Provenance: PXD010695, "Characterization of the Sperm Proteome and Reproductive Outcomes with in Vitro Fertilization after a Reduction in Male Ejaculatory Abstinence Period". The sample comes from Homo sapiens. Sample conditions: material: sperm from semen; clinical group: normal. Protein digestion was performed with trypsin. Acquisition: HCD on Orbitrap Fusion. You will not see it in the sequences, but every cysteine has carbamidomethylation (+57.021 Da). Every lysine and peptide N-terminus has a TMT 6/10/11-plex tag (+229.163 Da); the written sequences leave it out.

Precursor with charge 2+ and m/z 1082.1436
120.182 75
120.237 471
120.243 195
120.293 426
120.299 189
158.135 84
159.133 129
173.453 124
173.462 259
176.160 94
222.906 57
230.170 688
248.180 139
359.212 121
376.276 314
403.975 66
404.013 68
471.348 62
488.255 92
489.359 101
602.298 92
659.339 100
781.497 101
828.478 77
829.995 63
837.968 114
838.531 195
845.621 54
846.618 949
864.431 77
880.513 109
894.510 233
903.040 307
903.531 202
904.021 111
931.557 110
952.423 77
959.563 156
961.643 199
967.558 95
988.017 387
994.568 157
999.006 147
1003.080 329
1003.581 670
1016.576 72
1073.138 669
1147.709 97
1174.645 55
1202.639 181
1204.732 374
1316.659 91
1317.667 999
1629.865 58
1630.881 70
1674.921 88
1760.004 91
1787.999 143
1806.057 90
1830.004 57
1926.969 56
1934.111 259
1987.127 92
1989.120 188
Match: EENKGGEDKLK
Estimated confidence: 99%
Other candidates: none in contention
PTMs: only the fixed ones; Bonds covered: 9 of 10; Measured neutral mass: 2162.273 Da; Residues whose order the peaks leave open: G6-E7
Peaks accounted for: {"376.276": "y1", "489.359": "y2", "846.618": "y3", "961.643": "y4", "1147.709": "y6", "1204.732": "y7", "781.497": "y8^2", "903.040": "y10^2", "359.212": "b1", "488.255": "b2", "602.298": "b3", "959.563": "b4", "1016.576": "b5", "1202.639": "b7", "1317.667": "b8", "659.339": "b8^2", "1674.921": "b9", "837.968": "b9^2", "1787.999": "b10", "894.510": "b10^2", "471.348": "y2-18", "931.557": "a4", "1174.645": "a7", "1073.138": "p-18^2", "230.170": "intact tag"}